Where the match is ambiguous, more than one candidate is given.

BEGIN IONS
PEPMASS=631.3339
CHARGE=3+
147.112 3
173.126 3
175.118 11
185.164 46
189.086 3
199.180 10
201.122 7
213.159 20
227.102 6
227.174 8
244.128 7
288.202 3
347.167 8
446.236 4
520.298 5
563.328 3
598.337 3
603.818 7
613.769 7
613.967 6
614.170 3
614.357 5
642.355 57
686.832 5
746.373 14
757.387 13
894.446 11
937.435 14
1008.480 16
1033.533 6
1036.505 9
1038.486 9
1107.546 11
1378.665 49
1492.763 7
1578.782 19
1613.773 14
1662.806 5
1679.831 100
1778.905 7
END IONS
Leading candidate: LVTSIGDVVNHDPVVGDR - confident, 99%
Molecular formula: C81H134N24O28
Theoretical neutral mass: 1890.9799 Da
Mass error: -0.0 ppm
Protein: Glycogen phosphorylase, brain form (PYGB, P11216)
Residues: 623-640
Protein's organism: Homo sapiens
Measured neutral mass: 1890.980 Da
Interpreted peaks: 175.118 is y1, 347.167 is y3, 446.236 is y4, 642.355 is y6, 757.387 is y7, 894.446 is y8, 1008.480 is y9, 1107.546 is y10, 603.818 is y11^2+, 1378.665 is y13, 746.373 is y14^2+, 1578.782 is y15, 1679.831 is y16, 1778.905 is y17, 213.159 is b2, 1662.806 is y16-NH3, 185.164 is a2, 173.126 is int VT-CO, 189.086 is int TS, 201.122 is int VT

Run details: Species: Homo sapiens. Recorded for this sample: strain: HCT116; material: cells; treatment: doxorubicin and biotin; dose: doxorubicin 1 µM; biotin 50 µM; time: 24 h; medium: McCoy's 5A with dialyzed FBS; extract: streptavidin enrichment of biotinylated proteins. Proteins were subjected to digestion with trypsin. Instrument: Q Exactive. Fragment peaks have been charge-reduced to 1+ wherever their charge could be determined.